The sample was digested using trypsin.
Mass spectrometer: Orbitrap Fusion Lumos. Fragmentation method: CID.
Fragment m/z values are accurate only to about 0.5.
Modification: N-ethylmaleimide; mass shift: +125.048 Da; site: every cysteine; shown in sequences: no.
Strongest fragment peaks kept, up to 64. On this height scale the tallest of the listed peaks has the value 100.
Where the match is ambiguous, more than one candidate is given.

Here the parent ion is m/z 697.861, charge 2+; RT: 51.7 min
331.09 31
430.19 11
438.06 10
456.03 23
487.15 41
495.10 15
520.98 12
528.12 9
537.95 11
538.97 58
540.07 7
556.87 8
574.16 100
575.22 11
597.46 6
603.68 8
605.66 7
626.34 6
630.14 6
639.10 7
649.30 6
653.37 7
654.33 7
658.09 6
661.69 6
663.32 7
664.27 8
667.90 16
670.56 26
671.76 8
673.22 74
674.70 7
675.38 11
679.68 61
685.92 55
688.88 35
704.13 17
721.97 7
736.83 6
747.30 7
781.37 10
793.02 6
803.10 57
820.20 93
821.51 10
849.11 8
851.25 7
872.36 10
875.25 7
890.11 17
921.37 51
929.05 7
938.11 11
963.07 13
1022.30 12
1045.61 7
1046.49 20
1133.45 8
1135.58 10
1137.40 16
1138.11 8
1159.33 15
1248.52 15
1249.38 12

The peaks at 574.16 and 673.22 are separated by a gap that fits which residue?
gap=99.06; residue=valine (V); residue mass=99.07

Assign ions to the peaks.
m/z 574.16: y6
m/z 820.20: y8
m/z 673.22: y7
m/z 803.10: b7-H2O
m/z 921.37: y9
m/z 487.15: y5
m/z 688.88: parent-H2O 2+
m/z 331.09: y3
m/z 456.03: b4-H2O
m/z 704.13: b6-H2O
m/z 1137.40: y11
m/z 1248.52: b12
m/z 1159.33: b11-H2O
m/z 1022.30: y10
m/z 1249.38: b12 13C
m/z 575.22: y6 13C
m/z 430.19: y4
m/z 721.97: b6

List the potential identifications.
EQDTTFVSGVIAK
Estimated confidence: 99%

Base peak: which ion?
The ion at m/z 574.16 is y6, corresponding to the last 6 residues (SGVIAK), charge 1+.